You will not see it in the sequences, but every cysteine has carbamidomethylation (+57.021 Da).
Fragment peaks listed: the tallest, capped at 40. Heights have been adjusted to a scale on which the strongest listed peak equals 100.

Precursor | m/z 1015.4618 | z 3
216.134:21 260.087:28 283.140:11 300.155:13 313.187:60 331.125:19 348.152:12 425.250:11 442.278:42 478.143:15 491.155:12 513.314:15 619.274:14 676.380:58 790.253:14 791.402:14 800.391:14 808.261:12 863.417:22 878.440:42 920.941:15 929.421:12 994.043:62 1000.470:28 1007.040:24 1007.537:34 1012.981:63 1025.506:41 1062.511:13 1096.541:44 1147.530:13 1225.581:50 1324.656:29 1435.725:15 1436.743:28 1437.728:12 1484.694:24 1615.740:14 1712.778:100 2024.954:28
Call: SGDACMADLVPSKPMCVEAFSDYAPLGR
Reliability: 99%
Modifications: only the fixed ones
Error: +2.9 ppm
Cleavages seen: 19 of 27
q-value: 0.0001
Neutral mass: 3043.364 Da
Order not shown by the fragments: S1-D3, M6-D8, P11-S12, P25-R28
What each peak is: y4 = 442.278; y5 = 513.314; y6 = 676.380; y7 = 791.402; y8 = 878.440; y9 = 1025.506; y10 = 1096.541; y11 = 1225.581; y12 = 1324.656; y13 = 1484.694; y14 = 1615.740; y15 = 1712.778; y16^2 = 920.941; y18 = 2024.954; y18^2 = 1012.981; y19^2 = 1062.511; b3 = 260.087; b4 = 331.125; b5 = 491.155; b8 = 808.261; y4-17 = 425.250; b8-18 = 790.253; internal SK = 216.134; internal ADL = 300.155; internal PSK = 313.187; internal DACM = 478.143

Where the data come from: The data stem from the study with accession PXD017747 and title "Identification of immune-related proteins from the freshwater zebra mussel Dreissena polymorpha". Species sampled: Dreissena polymorpha. The proteins were cleaved with trypsin. MS instrument: Q Exactive HF.